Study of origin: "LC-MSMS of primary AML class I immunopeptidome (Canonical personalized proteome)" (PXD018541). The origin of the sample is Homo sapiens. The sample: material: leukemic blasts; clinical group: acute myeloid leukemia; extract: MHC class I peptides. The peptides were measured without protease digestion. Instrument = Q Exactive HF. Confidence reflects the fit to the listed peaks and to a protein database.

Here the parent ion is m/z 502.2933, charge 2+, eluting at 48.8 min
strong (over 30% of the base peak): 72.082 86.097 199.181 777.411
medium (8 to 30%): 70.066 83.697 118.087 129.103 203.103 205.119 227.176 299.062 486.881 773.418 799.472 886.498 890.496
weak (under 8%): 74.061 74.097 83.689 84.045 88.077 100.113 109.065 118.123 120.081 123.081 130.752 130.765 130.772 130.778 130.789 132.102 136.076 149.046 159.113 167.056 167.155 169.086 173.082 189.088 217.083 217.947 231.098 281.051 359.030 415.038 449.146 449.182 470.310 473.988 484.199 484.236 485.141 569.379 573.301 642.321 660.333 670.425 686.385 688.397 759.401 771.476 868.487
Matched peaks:
86.10,immonium L/I
777.41,y7
199.18,a2
72.08,immonium V
118.09,y1
205.12,y2
799.47,b7
890.50,y8
886.50,b8
203.10,int(TE-CO)
227.18,b2
868.49,b8-H2O
670.43,b6
771.48,a7
759.40,y7-H2O
470.31,b4
231.10,int(TE)
74.06,immonium T
189.09,int(ES-CO)
217.08,int(ES)
84.05,immonium E-H2O
569.38,b5
Leading candidate: ILSRVTESV (near certain, 99%)
Elemental formula: C43H78N12O15
Explained intensity: 67%
From protein: Nuclear pore complex protein Nup153 (NUP153, P49790)
Location: 39-47
Order taken from the database: S3-R4